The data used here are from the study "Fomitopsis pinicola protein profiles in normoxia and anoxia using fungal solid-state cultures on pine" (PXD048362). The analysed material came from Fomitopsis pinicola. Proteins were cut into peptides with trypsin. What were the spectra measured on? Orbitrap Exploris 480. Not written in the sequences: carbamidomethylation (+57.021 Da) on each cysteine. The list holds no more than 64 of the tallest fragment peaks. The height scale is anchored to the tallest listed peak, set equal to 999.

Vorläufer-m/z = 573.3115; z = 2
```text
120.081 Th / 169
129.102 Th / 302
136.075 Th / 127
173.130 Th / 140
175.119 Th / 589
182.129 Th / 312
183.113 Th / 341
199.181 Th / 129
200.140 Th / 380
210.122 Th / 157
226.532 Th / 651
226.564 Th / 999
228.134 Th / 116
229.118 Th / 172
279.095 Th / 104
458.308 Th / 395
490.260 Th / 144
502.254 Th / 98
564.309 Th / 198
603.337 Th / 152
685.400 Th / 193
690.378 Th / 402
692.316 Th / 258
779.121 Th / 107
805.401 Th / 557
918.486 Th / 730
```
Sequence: QVLDSLTVDR - high, 99%
Modifications: none | Chemical formula: C48H84N14O18 | Calculated mass: 1144.6088 Da | Neutral mass: 1144.608 Da | Order not fixed by the main ion series: Q1-V2, T7-D9
Fragment annotation: 175.119 [y(1)]; 200.140 [a(2)]; 210.122 [b(2)-H2O]; 228.134 [b(2)]; 229.118 [int. LD]; 490.260 [y(4)]; 564.309 [prec-H2O++]; 603.337 [y(5)]; 690.378 [y(6)]; 805.401 [y(7)]; 918.486 [y(8)]